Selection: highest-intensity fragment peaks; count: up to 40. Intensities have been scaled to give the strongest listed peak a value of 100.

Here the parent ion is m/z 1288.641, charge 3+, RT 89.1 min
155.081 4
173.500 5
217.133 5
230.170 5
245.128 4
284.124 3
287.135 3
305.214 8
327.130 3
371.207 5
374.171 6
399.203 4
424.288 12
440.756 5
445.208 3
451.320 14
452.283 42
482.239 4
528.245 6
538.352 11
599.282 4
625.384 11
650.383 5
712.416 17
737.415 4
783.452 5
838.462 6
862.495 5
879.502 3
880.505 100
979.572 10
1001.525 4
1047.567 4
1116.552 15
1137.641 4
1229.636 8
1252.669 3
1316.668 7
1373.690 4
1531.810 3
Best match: (tmtpro)-FPTSTYDLSGPEGPGPFEASQAADSAVPASSSK(tmtpro) (99%)
Share of listed intensity explained: 91%
Ions assigned: 880.51: y6, 452.28: b1, 712.42: y4, 1116.55: b7, 451.32: y1, 424.29: a1, 625.38: y3, 538.35: y2, 979.57: y7, 305.21: whole tag, 1229.64: b8, 1316.67: b9, 528.25: int PGPFE, 838.46: b5, 374.17: int PFE, 650.38: b3, 783.45: y5, 862.50: y6-H2O, 217.13: int PF-CO, 440.76: y6²⁺, 737.42: b4, 1373.69: b10, 245.13: int PF, 599.28: int PGPFEA, 1137.64: y9, 399.20: int PGPF, 1001.53: b6, 155.08: int GP, 1252.67: y10, 445.21: int PFEA, 284.12: int GPE, 287.14: int ASQ

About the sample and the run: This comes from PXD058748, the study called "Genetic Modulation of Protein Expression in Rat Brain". This one is from Rattus norvegicus. Recorded for this sample: material: whole brain. Proteolysis: trypsin. Precursors were fragmented using HCD; instrument: Orbitrap Fusion.